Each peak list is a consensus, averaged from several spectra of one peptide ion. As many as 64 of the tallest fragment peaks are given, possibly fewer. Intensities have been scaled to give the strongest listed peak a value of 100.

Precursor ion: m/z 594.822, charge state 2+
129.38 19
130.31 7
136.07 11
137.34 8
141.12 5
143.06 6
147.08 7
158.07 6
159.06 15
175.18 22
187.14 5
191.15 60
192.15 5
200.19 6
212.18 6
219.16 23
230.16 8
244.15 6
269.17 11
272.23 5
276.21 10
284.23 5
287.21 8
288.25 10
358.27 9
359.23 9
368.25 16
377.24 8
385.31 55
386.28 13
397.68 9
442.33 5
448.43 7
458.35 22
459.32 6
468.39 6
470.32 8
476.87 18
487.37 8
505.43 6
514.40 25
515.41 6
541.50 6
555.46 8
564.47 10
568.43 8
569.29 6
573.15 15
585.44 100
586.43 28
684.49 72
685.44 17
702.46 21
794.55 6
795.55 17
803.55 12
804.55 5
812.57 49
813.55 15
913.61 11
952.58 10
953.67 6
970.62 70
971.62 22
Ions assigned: {"175.18": "y1", "191.15": "a2", "219.16": "b2", "276.21": "b3", "288.25": "y2", "368.25": "y3-NH3", "377.24": "b4", "385.31": "y3", "386.28": "y3 isotope", "487.37": "b5-H2O", "505.43": "b5", "514.40": "y4", "515.41": "y4 isotope", "568.43": "y5-NH3", "585.44": "y5", "586.43": "y5 isotope", "684.49": "y6", "685.44": "y6 isotope", "794.55": "y7-H2O", "795.55": "y7-NH3", "812.57": "y7", "813.55": "y7 isotope", "913.61": "y8", "952.58": "y9-H2O", "970.62": "y9", "971.62": "y9 isotope"}
Call: AFGTQVAEPLR
How sure: secure, 99%
Mods: none | Chemical formula: C53H85N15O16 | Monoisotopic mass: 1187.6299 Da | Backbone bonds with an ion: 9 of 10

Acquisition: The sample was taken from Zea mays. Fragmentation technique: HCD. The fragment scans are low resolution (about ±0.5 m/z).